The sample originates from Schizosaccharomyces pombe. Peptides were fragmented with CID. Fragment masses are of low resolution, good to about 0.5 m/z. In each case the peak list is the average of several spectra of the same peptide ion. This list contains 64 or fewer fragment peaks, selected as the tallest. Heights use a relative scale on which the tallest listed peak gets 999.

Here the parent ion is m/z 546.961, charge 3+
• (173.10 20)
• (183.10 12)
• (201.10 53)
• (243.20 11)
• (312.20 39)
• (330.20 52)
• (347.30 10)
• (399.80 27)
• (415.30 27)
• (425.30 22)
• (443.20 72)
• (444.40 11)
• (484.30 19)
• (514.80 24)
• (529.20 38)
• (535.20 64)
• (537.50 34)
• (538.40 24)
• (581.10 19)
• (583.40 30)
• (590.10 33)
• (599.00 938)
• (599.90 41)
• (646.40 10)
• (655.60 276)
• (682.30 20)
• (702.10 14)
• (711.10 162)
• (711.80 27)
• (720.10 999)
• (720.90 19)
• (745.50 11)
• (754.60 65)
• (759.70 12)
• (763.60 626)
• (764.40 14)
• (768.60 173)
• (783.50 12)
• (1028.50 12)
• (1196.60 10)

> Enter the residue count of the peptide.
Length: 16 residues.

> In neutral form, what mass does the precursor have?
Computed: 1637.861 Da. Method: (m/z − 1.00728) × 3.

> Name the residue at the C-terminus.
K, that is, lysine.

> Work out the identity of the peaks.
583.40 y5 | 1028.50 y10 | 514.80 y10²⁺ | 1196.60 y12 | 599.00 y12²⁺ | 399.80 y12³⁺ | 655.60 y13²⁺ | 720.10 y14²⁺ | 763.60 y15²⁺ | 201.10 b2 | 443.20 b4 | 711.10 y14-H2O²⁺ | 754.60 y15-H2O²⁺ | 312.20 b3-H2O | 425.30 b4-H2O | 173.10 a2 | 415.30 a4 | 444.40 b4 isotope

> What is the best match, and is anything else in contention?
ISELPAGSTTVVHAEK
P(correct): 0.99

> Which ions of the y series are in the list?
y5, y10, y12, y13, y14 and y15.